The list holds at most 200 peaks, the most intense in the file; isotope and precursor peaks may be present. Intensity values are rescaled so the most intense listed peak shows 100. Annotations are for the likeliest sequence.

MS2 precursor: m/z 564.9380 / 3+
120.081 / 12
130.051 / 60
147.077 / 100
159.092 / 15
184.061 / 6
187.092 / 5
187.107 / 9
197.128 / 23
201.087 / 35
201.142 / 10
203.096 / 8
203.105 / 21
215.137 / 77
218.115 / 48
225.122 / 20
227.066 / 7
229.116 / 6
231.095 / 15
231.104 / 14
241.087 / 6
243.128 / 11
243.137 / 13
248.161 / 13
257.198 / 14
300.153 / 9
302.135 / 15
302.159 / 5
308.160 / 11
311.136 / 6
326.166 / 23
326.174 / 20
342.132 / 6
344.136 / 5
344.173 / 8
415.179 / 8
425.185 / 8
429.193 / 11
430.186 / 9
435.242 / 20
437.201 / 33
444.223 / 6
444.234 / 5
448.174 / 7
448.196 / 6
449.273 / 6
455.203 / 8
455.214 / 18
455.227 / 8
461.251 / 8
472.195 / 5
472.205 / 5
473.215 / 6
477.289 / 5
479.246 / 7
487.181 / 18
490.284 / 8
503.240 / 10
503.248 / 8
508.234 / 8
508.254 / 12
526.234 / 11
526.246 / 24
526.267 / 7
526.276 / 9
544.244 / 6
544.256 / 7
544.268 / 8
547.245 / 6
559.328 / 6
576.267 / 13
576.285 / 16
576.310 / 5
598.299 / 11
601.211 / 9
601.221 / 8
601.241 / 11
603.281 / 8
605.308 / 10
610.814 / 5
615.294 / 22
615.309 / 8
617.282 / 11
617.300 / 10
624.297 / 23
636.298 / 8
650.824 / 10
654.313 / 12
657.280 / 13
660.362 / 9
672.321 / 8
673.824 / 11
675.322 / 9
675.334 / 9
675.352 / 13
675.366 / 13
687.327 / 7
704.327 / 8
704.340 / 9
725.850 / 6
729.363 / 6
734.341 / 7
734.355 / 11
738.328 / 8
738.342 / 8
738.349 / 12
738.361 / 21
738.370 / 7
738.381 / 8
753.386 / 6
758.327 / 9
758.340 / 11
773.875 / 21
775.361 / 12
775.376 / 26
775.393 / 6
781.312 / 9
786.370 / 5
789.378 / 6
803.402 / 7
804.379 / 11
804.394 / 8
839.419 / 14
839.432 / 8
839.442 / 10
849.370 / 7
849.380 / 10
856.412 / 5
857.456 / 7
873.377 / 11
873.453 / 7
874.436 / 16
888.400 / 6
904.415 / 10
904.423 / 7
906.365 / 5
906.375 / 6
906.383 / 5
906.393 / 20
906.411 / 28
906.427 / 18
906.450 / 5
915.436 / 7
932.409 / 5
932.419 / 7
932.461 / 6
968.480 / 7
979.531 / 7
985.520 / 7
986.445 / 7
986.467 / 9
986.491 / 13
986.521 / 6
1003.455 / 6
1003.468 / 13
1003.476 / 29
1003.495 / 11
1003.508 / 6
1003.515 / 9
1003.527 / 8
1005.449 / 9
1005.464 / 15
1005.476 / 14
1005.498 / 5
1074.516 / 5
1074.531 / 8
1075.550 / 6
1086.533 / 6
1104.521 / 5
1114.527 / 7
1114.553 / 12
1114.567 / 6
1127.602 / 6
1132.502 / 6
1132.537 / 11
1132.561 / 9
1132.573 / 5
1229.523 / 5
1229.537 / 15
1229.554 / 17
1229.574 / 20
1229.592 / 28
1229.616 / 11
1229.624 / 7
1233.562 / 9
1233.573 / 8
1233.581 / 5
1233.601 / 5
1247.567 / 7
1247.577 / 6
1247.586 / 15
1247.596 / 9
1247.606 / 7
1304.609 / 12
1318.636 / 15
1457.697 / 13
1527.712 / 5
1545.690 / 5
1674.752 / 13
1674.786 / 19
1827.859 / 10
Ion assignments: 120.081 [imm F] | 130.051 [y1-NH3] | 147.077 [y1] | 201.087 [y2-NH3] | 215.137 [a2] | 218.115 [y2] | 225.122 [b2-H2O] | 229.116 [int VE] | 243.137 [b2] | 300.153 [int VEA] | 302.135 [int TEA] | 326.174 [b3-H2O] | 415.179 [int DVEA] | 429.193 [y4-NH3] | 455.214 [b4-H2O] | 461.251 [int QKGF] | 472.205 [int QDVE] | 473.215 [b4] | 526.246 [b5-H2O] | 544.256 [b5] | 615.294 [b11-H2O(2+)] | 624.297 [b11(2+)] | 654.313 [b6-H2O] | 672.321 [b6] | 673.824 [b12(2+)] | 675.322 [y12(2+)] | 725.850 [y13(2+)] | 729.363 [b13-H2O(2+)] | 738.349 [b13(2+)] | 773.875 [b14(2+)] | 839.419 [b8-H2O] | 986.491 [b9-H2O] | 1003.476 [y9-H2O] | 1114.553 [b10-H2O] | 1132.537 [y10-NH3] | 1132.561 [b10] | 1229.574 [b11-H2O] | 1247.586 [b11] | 1457.697 [b13-H2O]
Interpretation: ELTEAQKGFQDVEAQ, 0.99
Mods: none
Error: -4.8 ppm
Species: Homo sapiens
Neutral mass: 1691.792 Da
Stretches of unproven order: E1-L2, K7-Q10

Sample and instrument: Sample source (organism): Homo sapiens. Experimental condition: run type: fraction series; strain: IHW09004; material: HLA-homozygous B lymphoblastoid cells; medium: RPMI with 15% fetal bovine serum and sodium pyruvate; extract: HLA-DQ-bound peptides (SPVL3 antibody affinity eluate); fraction: RP-HPLC fraction 19. Note that the peptides were measured with no protease digestion. The instrument was TripleTOF 5600.